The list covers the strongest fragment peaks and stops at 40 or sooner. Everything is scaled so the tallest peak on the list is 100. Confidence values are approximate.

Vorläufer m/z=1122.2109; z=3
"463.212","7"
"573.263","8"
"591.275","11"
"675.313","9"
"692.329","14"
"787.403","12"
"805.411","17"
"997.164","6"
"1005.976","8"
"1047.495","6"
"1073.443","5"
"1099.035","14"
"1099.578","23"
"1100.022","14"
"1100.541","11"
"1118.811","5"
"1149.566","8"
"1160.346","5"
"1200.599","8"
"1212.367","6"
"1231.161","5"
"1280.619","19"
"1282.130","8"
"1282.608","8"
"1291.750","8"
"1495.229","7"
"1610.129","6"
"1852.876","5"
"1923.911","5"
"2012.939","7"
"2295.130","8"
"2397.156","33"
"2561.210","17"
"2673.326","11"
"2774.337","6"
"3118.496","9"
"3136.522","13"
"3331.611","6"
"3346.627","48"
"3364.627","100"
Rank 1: DLFSQTLYTVSVSAVHDEGESPPVTAQETTR
Probability correct: 90%
Competing matches: none
Mods: none
Elemental formula: C145H226N38O54
Calculated mass: 3363.6107 Da
Species: Homo sapiens
Order not shown by the fragments: D1-L2, S4-Q5, T9-V10, S11-V12, V15-S21, P22-R31
Assignments: y_10 (1099.58); y_17 (1852.88); y_18 +A (1923.91); y_19(2+) +S (1005.98); y_21(2+) +SV (1099.04); y_23 +TV (2397.16); y_24(2+) +Y (1280.62); y_25 +L (2673.33); y_26 +T (2774.34); y_28(2+) +SQ (1495.23); y_29 +F (3136.52); b_5 (591.28); b_6 +T (692.33); b_7 +L (805.41); y_29-18 (3118.50); b_5-18 (573.26); b_7-18 (787.40); parent (3364.63)

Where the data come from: Organism: Homo sapiens. The digesting enzyme was trypsin. Spectra from timsTOF Pro. Where isotope peaks gave a fragment's charge, it was converted to its singly charged m/z.